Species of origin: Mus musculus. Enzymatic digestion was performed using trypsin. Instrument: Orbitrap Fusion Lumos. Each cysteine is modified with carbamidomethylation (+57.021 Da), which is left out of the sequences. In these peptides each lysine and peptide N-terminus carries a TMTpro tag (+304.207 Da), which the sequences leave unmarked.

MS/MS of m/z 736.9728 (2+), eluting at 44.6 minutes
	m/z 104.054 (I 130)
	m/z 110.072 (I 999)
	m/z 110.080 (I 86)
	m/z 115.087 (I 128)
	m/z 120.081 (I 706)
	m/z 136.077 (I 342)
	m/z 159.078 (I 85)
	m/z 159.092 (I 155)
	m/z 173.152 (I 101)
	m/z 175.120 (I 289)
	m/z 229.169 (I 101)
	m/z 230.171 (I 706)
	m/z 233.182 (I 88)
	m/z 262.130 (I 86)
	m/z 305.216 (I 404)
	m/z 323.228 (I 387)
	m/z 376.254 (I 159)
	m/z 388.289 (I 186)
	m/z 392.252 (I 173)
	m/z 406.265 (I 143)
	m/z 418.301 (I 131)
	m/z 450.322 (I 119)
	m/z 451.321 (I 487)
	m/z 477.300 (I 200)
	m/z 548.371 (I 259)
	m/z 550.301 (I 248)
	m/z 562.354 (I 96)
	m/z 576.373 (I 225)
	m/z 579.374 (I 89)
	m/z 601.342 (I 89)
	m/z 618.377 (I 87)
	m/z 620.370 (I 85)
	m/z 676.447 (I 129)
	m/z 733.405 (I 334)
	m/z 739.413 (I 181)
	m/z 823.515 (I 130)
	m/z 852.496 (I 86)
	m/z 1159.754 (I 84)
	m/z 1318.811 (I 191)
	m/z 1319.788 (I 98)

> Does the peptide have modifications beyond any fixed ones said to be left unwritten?
Modifications to report: none.

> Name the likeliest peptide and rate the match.
TAVVFSLK
Confidence in the match: 90%

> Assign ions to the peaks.
120.081 (F immonium) | 451.321 (y1) | 305.216 (tag ion) | 548.371 (a3) | 576.373 (b3) | 477.300 (b2) | 406.265 (b1)

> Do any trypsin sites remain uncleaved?
No missed sites.

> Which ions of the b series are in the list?
b1, b2 and b3.